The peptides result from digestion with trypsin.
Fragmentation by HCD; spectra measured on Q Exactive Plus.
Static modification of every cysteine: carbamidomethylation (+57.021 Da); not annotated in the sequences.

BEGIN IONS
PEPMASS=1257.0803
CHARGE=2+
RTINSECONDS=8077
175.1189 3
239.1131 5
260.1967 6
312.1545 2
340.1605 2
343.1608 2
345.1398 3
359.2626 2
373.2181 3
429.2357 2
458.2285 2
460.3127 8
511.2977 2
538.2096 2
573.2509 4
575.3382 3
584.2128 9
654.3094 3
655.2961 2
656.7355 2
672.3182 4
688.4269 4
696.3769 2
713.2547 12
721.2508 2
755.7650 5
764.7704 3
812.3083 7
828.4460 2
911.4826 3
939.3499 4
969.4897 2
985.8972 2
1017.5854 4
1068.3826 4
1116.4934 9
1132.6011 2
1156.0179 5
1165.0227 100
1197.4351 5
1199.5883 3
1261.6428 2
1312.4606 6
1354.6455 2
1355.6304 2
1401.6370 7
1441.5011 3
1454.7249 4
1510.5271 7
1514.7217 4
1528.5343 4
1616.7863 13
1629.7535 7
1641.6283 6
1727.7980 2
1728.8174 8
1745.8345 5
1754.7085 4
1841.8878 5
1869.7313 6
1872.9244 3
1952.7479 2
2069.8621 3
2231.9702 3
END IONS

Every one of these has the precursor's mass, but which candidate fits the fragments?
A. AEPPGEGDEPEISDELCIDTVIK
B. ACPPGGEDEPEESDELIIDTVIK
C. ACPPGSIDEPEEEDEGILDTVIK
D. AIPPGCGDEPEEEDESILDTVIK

Select D (AIPPGCGDEPEEEDESILDTVIK).

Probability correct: 99%
Matched peaks: 260.1967 is y2 +IK, 359.2626 is y3 +V, 460.3127 is y4 +T, 575.3382 is y5 +D, 688.4269 is y6 +L, 1017.5854 is y9 +ESI, 1132.6011 is y10 +D, 1261.6428 is y11 +E, 1616.7863 is y14 +PEE, 1745.8345 is y15 +E, 2231.9702 is y20, 1116.4934 is y20++, 1165.0227 is y21++ +P, 1727.7980 is y15-H2O, 1728.8174 is y15-NH3, 1156.0179 is y21-H2O++, 429.2357 is internal SILD, 584.2128 is internal PPGCGD